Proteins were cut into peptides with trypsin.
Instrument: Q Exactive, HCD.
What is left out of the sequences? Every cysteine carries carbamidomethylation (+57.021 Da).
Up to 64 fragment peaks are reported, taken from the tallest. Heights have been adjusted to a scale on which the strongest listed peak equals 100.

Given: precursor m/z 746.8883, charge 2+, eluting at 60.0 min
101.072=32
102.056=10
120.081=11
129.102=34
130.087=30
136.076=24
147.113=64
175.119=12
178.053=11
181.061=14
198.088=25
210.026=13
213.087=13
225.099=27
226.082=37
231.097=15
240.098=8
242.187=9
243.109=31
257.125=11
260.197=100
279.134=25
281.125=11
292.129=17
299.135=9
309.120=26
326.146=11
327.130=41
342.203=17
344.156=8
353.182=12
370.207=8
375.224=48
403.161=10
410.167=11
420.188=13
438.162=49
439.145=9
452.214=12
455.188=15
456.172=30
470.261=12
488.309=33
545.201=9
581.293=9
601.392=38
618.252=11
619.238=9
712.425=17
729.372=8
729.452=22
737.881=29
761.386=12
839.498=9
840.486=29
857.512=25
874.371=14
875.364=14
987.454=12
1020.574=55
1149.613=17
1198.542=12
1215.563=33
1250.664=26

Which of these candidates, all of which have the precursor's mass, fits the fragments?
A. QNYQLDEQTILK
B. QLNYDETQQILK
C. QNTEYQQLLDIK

Answer C: QNTEYQQLLDIK. Ion matches (b and y): 4 for A, 2 for B and 12 for C.

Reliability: high, 99%
Assignments: a1 101.072, imm(E) 102.056, y1-H2O 129.102, y1-NH3 130.087, imm(Y) 136.076, y1 147.113, internal-TE-H2O 213.087, b2-H2O 225.099, b2-NH3 226.082, internal-TE 231.097, y2-H2O 242.187, b2 243.109, internal-QQ 257.125, y2 260.197, internal-YQ 292.129, b3-H2O 326.146, b3-NH3 327.130, internal-LLD 342.203, b3 344.156, internal-QQL 370.207, y3 375.224, internal-YQQ 420.188, b4-H2O 455.188, b4-NH3 456.172, internal-QLLD 470.261, y4 488.309, y5 601.392, b5-H2O 618.252, b5-NH3 619.238, y6-NH3 712.425, y6 729.452, precursor-H2O++ 737.881, y7-H2O 839.498, y7-NH3 840.486, y7 857.512, b7-H2O 874.371, b8-H2O 987.454, y8 1020.574, y9 1149.613, b10-H2O 1215.563, y10 1250.664